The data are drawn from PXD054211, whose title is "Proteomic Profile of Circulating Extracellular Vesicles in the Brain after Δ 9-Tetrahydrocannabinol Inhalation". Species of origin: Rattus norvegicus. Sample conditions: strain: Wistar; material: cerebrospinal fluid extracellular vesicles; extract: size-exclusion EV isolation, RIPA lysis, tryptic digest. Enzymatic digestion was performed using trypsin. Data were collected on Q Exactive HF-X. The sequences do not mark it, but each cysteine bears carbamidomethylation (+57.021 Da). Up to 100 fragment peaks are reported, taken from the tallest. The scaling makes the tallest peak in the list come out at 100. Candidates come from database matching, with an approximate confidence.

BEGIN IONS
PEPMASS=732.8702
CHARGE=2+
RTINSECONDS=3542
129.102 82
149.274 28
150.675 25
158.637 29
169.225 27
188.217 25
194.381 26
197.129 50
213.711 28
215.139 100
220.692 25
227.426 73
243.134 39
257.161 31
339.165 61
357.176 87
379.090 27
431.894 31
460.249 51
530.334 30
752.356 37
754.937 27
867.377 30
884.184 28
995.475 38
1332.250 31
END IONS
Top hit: EINLKDYEGQQK
Chance of being right: 0.99
PTMs: none; Chemical formula: C63H101N17O23; Calculated mass: 1463.7256 Da; Error: +0.2 ppm; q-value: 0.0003; Protein match: Fibrinogen alpha chain (Fga, P06399); Protein positions: 192-203; Organism: Rattus norvegicus; Observed mass: 1463.726 Da
Assigned peaks: 129.10: y1-H2O, 215.14: a2, 243.13: b2, 257.16: y2-H2O, 339.17: b3-H2O, 357.18: b3, 460.25: y4, 752.36: y6, 867.38: y7, 995.48: y8